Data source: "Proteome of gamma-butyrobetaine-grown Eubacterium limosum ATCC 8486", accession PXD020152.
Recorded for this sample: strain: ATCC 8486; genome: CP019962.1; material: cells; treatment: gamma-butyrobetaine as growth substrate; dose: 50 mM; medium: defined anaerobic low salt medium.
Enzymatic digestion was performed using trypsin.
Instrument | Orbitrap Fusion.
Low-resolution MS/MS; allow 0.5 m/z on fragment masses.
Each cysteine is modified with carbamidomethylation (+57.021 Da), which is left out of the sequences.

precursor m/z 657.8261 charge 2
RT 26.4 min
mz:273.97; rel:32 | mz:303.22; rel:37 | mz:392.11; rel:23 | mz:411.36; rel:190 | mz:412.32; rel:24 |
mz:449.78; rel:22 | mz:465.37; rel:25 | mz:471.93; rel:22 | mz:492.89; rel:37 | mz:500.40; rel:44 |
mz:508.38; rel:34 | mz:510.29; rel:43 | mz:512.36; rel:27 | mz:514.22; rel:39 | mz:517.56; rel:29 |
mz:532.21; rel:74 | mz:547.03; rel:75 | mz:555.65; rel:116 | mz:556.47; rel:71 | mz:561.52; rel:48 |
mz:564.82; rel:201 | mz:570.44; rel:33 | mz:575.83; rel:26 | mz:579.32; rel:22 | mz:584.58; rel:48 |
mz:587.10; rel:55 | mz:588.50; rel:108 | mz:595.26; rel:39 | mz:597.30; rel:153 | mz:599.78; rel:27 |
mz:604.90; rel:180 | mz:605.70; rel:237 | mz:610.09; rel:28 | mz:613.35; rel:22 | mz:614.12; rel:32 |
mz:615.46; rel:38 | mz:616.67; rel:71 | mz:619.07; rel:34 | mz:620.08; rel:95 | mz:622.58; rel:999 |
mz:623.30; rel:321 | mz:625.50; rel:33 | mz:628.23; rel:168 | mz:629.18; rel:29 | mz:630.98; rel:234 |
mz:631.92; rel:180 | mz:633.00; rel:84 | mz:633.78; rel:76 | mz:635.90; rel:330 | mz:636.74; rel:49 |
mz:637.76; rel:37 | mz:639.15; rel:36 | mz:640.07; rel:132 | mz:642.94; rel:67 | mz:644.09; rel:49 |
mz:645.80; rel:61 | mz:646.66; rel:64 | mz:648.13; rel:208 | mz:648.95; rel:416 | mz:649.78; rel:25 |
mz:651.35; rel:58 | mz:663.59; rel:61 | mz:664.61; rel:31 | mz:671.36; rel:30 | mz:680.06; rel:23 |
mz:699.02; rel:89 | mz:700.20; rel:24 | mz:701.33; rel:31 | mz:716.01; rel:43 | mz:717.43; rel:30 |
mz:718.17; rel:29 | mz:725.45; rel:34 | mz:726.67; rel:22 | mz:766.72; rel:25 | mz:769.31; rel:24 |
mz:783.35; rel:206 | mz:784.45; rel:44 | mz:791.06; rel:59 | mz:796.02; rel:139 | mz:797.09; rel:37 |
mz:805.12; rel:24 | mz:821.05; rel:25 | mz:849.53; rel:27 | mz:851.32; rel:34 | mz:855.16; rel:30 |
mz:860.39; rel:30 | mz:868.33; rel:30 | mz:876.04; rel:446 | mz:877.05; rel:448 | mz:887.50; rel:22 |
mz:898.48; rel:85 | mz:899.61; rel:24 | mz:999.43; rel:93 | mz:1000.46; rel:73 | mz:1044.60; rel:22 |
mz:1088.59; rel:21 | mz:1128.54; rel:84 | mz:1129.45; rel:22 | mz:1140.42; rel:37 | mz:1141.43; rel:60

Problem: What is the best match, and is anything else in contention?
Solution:
  SVETDWSVHVR | 0.99

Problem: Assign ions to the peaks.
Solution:
411.36 → y3
412.32 → y3 iso1
510.29 → y4
514.22 → b5-H2O
532.21 → b5
564.82 → y9^2
579.32 → y5-H2O
597.30 → y5
648.95 → prec-H2O^2
783.35 → y6
784.45 → y6 iso1
898.48 → y7
899.61 → y7 iso1
999.43 → y8
1000.46 → y8 iso1
1128.54 → y9
1129.45 → y9 iso1
1140.42 → b10